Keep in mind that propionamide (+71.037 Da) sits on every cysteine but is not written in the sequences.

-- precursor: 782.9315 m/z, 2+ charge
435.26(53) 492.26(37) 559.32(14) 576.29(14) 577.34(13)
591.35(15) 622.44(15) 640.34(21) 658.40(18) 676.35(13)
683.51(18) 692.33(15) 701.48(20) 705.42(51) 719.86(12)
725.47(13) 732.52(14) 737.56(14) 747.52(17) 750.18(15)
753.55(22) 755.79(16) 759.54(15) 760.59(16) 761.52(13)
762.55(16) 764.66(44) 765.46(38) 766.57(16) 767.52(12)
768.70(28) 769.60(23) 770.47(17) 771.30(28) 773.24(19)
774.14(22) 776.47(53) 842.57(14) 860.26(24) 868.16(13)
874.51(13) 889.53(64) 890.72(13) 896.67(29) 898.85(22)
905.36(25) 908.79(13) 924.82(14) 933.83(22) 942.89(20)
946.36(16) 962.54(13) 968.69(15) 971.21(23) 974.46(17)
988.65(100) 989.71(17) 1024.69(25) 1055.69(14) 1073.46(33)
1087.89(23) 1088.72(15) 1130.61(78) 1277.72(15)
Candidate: AMSSTVVLANVGFLR
Confidence: 0.99
Chemical formula: C69H117N19O20S
Precursor mass error: +2.6 ppm
Intensity explained: 42%
Bonds covered: 9 of 14
Marked peaks:
- y3, 435.26
- y4, 492.26
- b6-H2O, 559.32
- y5, 591.35
- b7-H2O, 658.40
- b7, 676.35
- y6, 705.42
- y14^2, 747.52
- precursor-H2O^2, 774.14
- y7, 776.47
- y8, 889.53
- y8+i, 890.72
- b10, 974.46
- y9, 988.65
- y9+i, 989.71
- b11, 1073.46
- b12, 1130.61
- b13, 1277.72

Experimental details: The sample: run type: fraction series; organism: Methanosaeta and Candidatus Velamenicoccus archaeovorus (enrichment culture); material: cells; medium: methanogenic medium with limonene as carbon source; fraction: gel slice 02. Proteins were subjected to digestion with trypsin. Data were collected with CID fragmentation on LTQ Orbitrap Velos. Expect fragment mass errors of up to 0.5 m/z.